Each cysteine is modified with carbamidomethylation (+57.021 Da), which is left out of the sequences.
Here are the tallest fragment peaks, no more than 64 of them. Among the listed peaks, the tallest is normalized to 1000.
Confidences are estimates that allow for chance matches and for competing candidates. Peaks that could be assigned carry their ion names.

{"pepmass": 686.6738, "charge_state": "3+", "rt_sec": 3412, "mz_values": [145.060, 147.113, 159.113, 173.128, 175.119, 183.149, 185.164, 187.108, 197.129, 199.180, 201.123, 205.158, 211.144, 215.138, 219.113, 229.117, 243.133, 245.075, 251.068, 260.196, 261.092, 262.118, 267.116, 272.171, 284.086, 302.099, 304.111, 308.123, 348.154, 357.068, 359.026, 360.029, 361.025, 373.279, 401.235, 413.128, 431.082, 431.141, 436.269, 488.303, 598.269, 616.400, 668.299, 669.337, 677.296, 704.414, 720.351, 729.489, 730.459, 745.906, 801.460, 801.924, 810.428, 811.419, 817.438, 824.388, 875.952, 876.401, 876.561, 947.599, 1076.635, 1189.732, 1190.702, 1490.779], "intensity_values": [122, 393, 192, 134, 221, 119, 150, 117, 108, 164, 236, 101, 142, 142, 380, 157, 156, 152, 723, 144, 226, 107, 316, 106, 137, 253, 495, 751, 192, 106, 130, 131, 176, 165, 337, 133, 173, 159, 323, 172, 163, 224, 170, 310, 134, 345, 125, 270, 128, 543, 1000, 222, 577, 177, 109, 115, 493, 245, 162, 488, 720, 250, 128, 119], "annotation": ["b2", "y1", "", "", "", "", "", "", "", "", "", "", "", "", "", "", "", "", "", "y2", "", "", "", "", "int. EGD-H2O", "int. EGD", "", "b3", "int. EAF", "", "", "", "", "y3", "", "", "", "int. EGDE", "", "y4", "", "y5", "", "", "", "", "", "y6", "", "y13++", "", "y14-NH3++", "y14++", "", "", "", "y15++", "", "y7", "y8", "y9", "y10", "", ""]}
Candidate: SGYMEGDEIEAFLKDLLK
Estimated confidence: firm, 99%
Calculated monoisotopic mass: 2057.0027 Da | Backbone bonds with an ion: 14 of 17 | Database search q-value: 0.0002 | From protein: EF-hand domain-containing protein (PMEA_00029215, A0AAU9W284) | Location: 894-911 | Observed mass: 2057.000 Da | Order not fixed by the main ion series: S1-G2, G6-E8

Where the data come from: Biological source: Pocillopora acuta. Recorded for this sample: material: whole larvae (pool of 10); time: planula larva. Protease used: trypsin. MS/MS on Q Exactive HF, fragmentation by HCD.